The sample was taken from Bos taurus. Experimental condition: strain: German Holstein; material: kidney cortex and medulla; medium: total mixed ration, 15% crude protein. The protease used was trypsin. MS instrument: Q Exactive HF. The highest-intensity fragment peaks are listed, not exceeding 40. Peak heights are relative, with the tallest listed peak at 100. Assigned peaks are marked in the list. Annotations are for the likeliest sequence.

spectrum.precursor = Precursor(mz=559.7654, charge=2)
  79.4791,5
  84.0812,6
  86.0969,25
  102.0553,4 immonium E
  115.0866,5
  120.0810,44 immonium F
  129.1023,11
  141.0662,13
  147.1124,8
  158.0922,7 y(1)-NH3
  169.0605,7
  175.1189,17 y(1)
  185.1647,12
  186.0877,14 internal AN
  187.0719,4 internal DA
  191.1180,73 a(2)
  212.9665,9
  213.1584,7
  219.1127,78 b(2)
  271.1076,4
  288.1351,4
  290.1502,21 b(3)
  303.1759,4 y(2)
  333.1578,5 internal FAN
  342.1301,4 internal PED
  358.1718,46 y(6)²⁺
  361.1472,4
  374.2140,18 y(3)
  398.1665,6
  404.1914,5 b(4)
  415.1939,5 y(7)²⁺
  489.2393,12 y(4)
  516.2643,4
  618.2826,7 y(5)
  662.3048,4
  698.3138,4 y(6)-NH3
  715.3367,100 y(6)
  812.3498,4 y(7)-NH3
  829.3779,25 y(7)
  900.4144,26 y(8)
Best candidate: AFANPEDAQR
Certainty: very high, 99%
Precursor mass error: +0.9 ppm; Matched intensity: 80%; Cleavages seen: 8 of 9; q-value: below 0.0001; Protein: Prostaglandin E synthase (PTGES, Q95L14); Species: Bos taurus; Precursor neutral mass: 1117.516 Da; Order not fixed by the main ion series: A1-F2